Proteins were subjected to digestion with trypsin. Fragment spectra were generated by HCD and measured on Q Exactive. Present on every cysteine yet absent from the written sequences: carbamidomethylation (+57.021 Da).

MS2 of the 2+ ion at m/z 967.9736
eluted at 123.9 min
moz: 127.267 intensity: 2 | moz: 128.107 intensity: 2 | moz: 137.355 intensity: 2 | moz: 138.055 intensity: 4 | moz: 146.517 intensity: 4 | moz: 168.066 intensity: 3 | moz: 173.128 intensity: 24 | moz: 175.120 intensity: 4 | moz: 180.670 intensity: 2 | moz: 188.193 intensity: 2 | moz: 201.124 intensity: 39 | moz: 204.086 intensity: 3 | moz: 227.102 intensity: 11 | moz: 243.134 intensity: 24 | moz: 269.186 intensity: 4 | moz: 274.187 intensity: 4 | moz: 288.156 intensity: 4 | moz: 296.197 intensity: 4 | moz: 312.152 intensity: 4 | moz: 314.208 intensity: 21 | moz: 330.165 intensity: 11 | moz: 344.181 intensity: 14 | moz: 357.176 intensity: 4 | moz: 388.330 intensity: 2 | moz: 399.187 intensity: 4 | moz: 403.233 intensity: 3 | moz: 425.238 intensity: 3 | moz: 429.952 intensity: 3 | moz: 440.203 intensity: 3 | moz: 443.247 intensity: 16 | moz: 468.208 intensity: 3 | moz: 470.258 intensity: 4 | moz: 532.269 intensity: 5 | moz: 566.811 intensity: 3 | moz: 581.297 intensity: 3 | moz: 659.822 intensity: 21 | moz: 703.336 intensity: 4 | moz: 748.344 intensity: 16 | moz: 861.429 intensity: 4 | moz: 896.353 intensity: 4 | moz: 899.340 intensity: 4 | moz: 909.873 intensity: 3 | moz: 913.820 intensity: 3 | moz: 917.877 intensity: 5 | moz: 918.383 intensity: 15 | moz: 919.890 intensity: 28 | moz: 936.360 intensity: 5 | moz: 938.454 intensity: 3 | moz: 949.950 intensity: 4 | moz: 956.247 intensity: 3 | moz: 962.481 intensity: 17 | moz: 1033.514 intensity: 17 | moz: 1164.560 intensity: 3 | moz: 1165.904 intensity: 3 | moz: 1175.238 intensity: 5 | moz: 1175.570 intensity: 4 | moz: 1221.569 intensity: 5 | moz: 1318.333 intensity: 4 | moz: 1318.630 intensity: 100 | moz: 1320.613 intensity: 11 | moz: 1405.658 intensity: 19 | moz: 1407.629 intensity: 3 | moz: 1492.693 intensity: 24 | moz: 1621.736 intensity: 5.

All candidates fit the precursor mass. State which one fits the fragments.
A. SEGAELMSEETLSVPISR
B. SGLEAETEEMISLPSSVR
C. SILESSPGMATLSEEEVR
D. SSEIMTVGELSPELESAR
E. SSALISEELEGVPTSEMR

C.

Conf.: firm
Peak annotations: 173.128 is a2, 175.120 is y1, 201.124 is b2, 243.134 is int(LE), 274.187 is y2, 296.197 is b3-H2O, 312.152 is int(LES-H2O), 314.208 is b3, 330.165 is int(LES), 403.233 is y3, 425.238 is b4-H2O, 443.247 is b4, 532.269 is y4, 659.822 is y12++, 703.336 is y13++, 748.344 is y6, 861.429 is y7, 962.481 is y8, 1033.514 is y9, 1164.560 is y10, 1221.569 is y11, 1318.630 is y12, 1405.658 is y13, 1492.693 is y14, 1621.736 is y15